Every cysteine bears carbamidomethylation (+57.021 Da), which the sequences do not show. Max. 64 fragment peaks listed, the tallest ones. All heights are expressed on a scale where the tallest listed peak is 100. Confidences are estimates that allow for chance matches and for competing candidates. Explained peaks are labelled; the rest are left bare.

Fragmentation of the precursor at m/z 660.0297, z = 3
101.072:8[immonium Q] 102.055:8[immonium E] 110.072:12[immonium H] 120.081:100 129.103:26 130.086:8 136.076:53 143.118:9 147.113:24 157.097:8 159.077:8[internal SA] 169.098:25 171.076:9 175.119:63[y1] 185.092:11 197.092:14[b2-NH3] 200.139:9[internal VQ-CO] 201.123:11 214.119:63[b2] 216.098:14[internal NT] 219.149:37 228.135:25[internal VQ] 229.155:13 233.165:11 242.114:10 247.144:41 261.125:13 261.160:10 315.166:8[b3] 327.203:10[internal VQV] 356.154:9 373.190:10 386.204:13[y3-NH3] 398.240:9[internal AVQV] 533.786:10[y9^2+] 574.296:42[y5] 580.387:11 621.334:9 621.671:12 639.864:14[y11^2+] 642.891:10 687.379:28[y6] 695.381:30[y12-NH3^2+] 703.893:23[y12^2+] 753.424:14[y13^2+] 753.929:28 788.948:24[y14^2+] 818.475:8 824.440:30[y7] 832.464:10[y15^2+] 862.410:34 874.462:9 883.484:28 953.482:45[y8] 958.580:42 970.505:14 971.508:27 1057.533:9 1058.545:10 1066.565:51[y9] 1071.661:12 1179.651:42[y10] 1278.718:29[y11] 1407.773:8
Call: VNTSAVQVLIEHIGNLDR
Posterior probability: 0.99
Modifications: none
Monoisotopic mass: 1977.0643 Da
Intensity explained: 48%
Bond coverage: 13 of 17
Source protein: Clathrin heavy chain 1 (CLTC, Q00610)
Observed mass: 1977.067 Da

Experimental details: In terms of species, the sample is from Homo sapiens. Note that fragmentation was by HCD.